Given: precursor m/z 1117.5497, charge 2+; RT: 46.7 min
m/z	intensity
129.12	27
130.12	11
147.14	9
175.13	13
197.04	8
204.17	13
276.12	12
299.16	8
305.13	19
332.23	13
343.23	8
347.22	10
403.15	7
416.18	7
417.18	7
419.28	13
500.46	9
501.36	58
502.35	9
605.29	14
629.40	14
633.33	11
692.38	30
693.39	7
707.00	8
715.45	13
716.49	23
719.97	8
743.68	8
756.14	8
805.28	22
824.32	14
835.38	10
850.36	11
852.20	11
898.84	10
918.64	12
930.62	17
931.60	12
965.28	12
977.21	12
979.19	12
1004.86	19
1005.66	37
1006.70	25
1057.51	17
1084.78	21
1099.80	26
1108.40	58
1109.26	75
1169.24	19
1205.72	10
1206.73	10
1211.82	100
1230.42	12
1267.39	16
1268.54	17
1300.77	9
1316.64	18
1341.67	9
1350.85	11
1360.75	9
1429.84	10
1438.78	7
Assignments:
147.14 → y1
204.17 → y2
332.23 → y4
419.28 → y5
605.29 → y7
692.38 → y8
805.28 → y9
918.64 → y10
743.68 → b6
1316.64 → b11
1429.84 → b12
129.12 → y1-H2O
715.45 → a6 or b12 2+
1108.40 → parent-H2O 2+
693.39 → y8 isotope
First choice: NMIIDRENQCVIISGESGAGK
How sure: firm, 99%
Other contenders: none close
Formula: C91H156N28O33S2; Calculated mass: 2233.0831 Da; Precursor error: +0.8 ppm; Share of listed intensity explained: 24%; Cleavages seen: 9 of 20; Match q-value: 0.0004; Protein match: Unconventional myosin-Ie (Myo1e, E9Q634); Organism: Mus musculus; Order taken from the database: N1-R6, E7-V11, G15-E16, G18-A19

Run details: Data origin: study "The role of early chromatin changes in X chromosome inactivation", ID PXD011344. Taxonomy: Mus musculus. The sample: strain: TX1072 female embryonic stem cell line or derived clone; material: embryonic stem cell nuclear extract; extract: anti-FLAG immunoprecipitation, on-bead digest. Cleavage enzyme: trypsin. MS/MS on Orbitrap Fusion, fragmentation by HCD. Fragments were measured at unit resolution, so match them within 0.5 m/z.